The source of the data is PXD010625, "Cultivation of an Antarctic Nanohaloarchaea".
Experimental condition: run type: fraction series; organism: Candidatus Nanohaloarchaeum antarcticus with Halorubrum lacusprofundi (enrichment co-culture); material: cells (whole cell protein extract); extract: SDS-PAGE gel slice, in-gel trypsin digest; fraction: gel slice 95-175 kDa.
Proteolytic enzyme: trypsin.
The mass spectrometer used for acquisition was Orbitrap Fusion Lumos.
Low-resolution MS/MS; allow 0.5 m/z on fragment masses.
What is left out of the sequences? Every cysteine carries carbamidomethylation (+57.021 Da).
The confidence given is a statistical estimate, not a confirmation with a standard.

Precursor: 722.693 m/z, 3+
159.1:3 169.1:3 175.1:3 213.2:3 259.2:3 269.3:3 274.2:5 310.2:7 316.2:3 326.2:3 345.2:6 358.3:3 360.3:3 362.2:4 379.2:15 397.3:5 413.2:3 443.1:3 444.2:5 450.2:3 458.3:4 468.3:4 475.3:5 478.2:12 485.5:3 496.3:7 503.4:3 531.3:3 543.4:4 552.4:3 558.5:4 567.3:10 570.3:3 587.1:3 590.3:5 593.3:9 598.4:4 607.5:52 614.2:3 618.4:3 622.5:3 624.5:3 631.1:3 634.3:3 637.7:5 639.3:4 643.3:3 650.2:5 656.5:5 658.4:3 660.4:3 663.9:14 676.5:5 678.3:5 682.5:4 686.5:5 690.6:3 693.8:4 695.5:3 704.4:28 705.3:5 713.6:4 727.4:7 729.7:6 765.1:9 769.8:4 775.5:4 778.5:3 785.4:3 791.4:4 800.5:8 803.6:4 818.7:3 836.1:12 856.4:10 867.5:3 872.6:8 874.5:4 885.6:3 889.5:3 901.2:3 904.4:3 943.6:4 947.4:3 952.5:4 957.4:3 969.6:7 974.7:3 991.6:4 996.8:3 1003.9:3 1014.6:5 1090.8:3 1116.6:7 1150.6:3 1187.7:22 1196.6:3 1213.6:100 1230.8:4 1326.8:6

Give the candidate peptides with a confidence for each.
* [Gln->pyro-Glu]-QVVSVAAAMIPFLEHDDANR - almost certain, 99%

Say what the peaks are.
y3 at 360.3; y4 at 475.3; y5 at 590.3; y6 at 727.4; y7 at 856.4; y9 at 1116.6; y10 at 1213.6; y10++ at 607.5; y11 at 1326.8; y11++ at 663.9; y13++ at 765.1; y14++ at 800.5; y15++ at 836.1; y16++ at 885.6; b3 at 310.2; b4 at 397.3; b5 at 496.3; b6 at 567.3; y4-NH3 at 458.3; y8-NH3 at 952.5; b4-H2O at 379.2; b5-H2O at 478.2